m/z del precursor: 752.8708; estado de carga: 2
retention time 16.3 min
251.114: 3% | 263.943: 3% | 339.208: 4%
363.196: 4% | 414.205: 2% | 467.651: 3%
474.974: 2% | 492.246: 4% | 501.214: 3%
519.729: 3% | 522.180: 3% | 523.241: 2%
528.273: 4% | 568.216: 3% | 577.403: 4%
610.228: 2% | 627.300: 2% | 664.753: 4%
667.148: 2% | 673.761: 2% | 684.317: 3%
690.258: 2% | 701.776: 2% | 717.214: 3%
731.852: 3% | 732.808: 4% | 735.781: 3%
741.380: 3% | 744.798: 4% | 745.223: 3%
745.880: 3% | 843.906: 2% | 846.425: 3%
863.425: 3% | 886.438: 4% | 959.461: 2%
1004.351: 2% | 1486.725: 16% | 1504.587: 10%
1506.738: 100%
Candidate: ERLENGASGVETSR
Confidence: 90%
Modifications: none | Elemental formula: C59H101N21O25 | Precursor mass error: -0.5 ppm | Matched intensity: 7% | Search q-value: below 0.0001 | Source protein: Bifunctional uridylyltransferase/uridylyl-removing enzyme (glnD, B8GWX0) | Protein positions: 58-71 | Measured neutral mass: 1503.727 Da | Residues the ladder does not order: E1-E4, G6-V10, T12-R14
Fragment assignments:
363.20,y3
492.25,y4
528.27,b4
863.43,y9
959.46,y10-H2O

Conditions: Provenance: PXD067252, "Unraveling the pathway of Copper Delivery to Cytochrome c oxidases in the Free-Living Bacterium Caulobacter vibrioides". Taxonomy: Caulobacter vibrioides NA1000. Sample conditions: strain: NA1000; material: whole cells. Protease used: trypsin. Instrument used: timsTOF Pro.